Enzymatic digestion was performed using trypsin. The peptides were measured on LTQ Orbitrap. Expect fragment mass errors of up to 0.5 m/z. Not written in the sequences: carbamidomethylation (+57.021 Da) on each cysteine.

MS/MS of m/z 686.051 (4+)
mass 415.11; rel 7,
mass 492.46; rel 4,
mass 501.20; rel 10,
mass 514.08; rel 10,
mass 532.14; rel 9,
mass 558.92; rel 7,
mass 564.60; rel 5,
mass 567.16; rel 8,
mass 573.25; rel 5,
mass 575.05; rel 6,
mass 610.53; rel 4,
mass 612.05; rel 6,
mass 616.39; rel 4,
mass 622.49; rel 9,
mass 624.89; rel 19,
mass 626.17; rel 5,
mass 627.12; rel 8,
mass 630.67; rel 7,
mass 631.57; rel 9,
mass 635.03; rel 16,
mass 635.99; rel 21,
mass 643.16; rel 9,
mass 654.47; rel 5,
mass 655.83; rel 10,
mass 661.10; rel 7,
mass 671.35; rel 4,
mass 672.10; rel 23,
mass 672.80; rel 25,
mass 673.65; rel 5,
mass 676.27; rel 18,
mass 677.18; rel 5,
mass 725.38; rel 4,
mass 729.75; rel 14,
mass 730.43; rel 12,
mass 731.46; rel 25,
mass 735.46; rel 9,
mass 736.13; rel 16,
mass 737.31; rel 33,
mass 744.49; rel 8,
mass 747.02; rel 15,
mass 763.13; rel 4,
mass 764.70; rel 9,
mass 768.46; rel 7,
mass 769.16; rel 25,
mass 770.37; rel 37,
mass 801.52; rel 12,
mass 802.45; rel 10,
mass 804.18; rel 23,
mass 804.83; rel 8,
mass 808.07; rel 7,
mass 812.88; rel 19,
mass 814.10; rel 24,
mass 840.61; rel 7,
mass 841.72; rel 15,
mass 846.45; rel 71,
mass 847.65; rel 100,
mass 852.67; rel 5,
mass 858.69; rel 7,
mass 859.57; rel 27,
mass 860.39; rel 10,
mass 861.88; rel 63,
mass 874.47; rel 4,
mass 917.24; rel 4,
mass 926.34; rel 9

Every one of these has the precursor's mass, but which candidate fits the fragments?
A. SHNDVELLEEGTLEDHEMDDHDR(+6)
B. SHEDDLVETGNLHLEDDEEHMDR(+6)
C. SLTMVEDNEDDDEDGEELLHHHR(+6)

C, peptide SLTMVEDNEDDDEDGEELLHHHR(+6). Compare the matched b and y ions: 8 for A, 4 for B and 14 for C.

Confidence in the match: 99%
Peak assignments: 532.14 is b5+, 737.31 is y18+++, 747.02 is y12++, 770.37 is y19+++, 804.83 is b14++ or y13++, 847.65 is y21+++, 861.88 is y14++, 926.34 is y15++